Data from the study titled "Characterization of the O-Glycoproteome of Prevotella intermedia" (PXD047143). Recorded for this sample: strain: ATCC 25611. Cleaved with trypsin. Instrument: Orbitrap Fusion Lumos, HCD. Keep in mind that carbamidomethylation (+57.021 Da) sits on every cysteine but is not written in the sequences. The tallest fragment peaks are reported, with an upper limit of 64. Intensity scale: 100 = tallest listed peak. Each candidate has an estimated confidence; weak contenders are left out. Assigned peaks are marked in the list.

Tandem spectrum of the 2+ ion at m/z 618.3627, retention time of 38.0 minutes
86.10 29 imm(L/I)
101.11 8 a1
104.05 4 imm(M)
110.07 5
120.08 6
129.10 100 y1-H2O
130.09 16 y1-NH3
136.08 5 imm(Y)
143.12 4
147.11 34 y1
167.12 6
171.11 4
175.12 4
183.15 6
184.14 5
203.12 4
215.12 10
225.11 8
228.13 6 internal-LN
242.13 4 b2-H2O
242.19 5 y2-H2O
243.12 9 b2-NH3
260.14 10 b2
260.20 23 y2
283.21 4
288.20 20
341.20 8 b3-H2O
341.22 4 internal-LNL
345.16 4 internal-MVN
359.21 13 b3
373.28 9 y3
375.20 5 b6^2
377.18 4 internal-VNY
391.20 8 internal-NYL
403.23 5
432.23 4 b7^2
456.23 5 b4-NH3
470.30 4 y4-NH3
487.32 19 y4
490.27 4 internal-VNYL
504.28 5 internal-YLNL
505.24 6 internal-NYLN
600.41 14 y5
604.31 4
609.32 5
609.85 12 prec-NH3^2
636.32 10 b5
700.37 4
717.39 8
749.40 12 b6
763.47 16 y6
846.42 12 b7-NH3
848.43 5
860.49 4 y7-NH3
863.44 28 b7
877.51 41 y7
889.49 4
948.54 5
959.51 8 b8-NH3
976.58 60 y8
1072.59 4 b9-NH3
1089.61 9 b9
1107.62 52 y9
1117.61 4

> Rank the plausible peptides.
1) KMVNYLNLLK, 99%

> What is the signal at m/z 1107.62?
mz=1107.62; ion=y9; description=the last 9 residues (MVNYLNLLK), charge 1+

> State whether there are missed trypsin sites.
Cleavage was missed after K1, for a total of 1.

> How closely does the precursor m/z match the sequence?
Theory gives m/z 618.3627; the error is then +0.1 ppm.